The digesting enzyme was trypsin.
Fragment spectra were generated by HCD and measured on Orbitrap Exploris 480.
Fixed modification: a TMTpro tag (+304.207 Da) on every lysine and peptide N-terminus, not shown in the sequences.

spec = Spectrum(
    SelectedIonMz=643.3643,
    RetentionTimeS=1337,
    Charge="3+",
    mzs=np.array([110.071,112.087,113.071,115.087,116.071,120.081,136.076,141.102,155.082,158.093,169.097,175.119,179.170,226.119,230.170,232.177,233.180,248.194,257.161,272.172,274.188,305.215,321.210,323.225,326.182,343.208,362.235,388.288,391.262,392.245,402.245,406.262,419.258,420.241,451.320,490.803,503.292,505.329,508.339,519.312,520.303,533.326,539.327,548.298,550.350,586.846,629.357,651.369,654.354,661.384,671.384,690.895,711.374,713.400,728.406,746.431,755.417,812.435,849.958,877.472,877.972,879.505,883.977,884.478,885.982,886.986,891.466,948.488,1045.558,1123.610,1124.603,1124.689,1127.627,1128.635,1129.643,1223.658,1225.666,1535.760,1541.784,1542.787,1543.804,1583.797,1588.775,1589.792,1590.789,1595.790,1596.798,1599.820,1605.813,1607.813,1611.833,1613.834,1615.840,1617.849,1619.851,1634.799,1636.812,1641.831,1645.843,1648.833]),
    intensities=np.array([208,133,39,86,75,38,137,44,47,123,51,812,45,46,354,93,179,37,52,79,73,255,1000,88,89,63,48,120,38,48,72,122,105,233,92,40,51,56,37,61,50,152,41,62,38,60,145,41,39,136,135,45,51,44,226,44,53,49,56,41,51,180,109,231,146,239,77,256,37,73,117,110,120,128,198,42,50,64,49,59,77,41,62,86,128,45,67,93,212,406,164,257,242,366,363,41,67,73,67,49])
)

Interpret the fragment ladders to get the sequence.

The neutral mass calculated from the precursor m/z 643.3643 and charge 3+ is 1927.071 Da.

y ladder as read from the C-terminus, with water plus a proton (19.018) as the base:
y1 175.119: +156.101 = R
y2 274.188: +99.069 = V
y3 402.245: +128.057 = Q
y4 503.292: +101.047 = T
y6 671.384: +168.092 = maybe A + P; order not shown
y7 728.406: +57.022 = G
y8 891.466: +163.060 = Y
y9 948.488: +57.022 = G
Taking the last y ion from MH+ leaves 979.59 = an open gap

From the N-terminus, the b series, with one proton (1.007) as its origin:
b1 419.258: +418.251 = N with the terminal +304.21
b2 548.298: +129.040 = E

The complement of y 948.488 lies 432.30 from b 548.298: K(+304.21)

These steps get as far as NEKGYG[168.092]TQVR, leaving the gaps open.

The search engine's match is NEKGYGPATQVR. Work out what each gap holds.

168.092 = PA (calculated 168.090)
Calculated mass 1927.077 Da; observed 1927.071 Da.

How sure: 99%
Labelled peaks:
mz,ion
112.087,imm R-NH3
136.076,imm Y
158.093,y_1-NH3
175.119,y_1
226.119,GPA internal
257.161,y_2-NH3
274.188,y_2
305.215,tag ion
391.262,a_1
402.245,y_3
419.258,b_1
490.803,b_3++
503.292,y_4
519.312,b_4++
520.303,a_2
548.298,b_2
629.357,b_6++
654.354,y_6-NH3
671.384,y_6
690.895,y_10++
711.374,y_7-NH3
713.400,b_8++
728.406,y_7
755.417,y_11++
891.466,y_8
948.488,y_9